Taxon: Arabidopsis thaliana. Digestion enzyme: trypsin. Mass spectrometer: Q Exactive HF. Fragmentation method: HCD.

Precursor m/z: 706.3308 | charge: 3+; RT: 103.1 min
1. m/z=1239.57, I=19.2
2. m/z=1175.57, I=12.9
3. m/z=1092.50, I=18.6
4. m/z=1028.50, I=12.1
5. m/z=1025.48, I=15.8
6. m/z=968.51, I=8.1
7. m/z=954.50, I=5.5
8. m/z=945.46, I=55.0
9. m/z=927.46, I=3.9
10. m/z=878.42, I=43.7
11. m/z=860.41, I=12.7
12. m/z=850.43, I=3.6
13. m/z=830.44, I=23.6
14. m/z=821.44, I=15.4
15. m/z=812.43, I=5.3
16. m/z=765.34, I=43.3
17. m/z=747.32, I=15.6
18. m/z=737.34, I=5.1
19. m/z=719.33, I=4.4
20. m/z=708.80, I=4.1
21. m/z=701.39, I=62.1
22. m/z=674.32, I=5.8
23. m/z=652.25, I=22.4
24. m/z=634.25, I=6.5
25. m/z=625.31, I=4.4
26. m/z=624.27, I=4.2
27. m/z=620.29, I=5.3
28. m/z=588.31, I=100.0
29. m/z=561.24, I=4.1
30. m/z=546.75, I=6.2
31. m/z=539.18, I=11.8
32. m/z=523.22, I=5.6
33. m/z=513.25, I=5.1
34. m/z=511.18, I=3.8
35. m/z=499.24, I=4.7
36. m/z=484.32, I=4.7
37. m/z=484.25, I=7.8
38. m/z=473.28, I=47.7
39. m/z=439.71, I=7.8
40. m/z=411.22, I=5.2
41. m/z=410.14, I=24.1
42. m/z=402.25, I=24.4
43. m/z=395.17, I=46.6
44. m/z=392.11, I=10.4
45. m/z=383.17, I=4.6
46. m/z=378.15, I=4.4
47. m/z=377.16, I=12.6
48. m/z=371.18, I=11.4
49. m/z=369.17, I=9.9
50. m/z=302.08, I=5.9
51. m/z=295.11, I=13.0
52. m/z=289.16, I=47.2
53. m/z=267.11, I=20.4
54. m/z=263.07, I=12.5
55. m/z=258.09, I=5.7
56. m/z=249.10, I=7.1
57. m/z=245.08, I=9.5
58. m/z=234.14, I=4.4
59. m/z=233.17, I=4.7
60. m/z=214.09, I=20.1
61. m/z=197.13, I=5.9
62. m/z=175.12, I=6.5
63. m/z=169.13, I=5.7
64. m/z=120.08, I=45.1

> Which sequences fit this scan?
* EHQPC[+57.0215]IIFM[+15.9949]DEIDAIGGR	very high

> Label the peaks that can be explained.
[(120.08, "imm. F"), (175.12, "y1"), (245.08, "int(DE)"), (249.10, "b2-18"), (258.09, "int(PC[+57.0215])"), (263.07, "int(M[+15.9949]D)"), (267.11, "b2"), (289.16, "y3"), (295.11, "int(FM[+15.9949])"), (371.18, "int(PC[+57.0215]I)"), (377.16, "b3-18"), (383.17, "b6^2"), (392.11, "int(M[+15.9949]DE)"), (395.17, "b3"), (402.25, "y4"), (410.14, "int(FM[+15.9949]D)"), (439.71, "b7^2"), (473.28, "y5"), (513.25, "b8^2"), (523.22, "int(IFM[+15.9949]D)"), (539.18, "int(FM[+15.9949]DE)"), (546.75, "y10^2"), (588.31, "y6"), (620.29, "y11^2"), (634.25, "b5-18"), (652.25, "b5"), (701.39, "y7"), (708.80, "b11^2"), (737.34, "a6"), (747.32, "b6-18"), (765.34, "b6"), (812.43, "y8-18"), (830.44, "y8"), (850.43, "a7"), (860.41, "b7-18"), (878.42, "b7"), (927.46, "y9-18"), (945.46, "y9"), (1025.48, "b8"), (1028.50, "y10-64"), (1092.50, "y10"), (1175.57, "y11-64"), (1239.57, "y11")]

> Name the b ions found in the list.
b2, b3, b5, b6, b7, b8 and b11.

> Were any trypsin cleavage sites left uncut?
Missed sites: 0.

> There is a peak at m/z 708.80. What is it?
The identity of the m/z 708.80 peak is b11^2: the first 11 residues (EHQPCIIFMDE), charge 2+.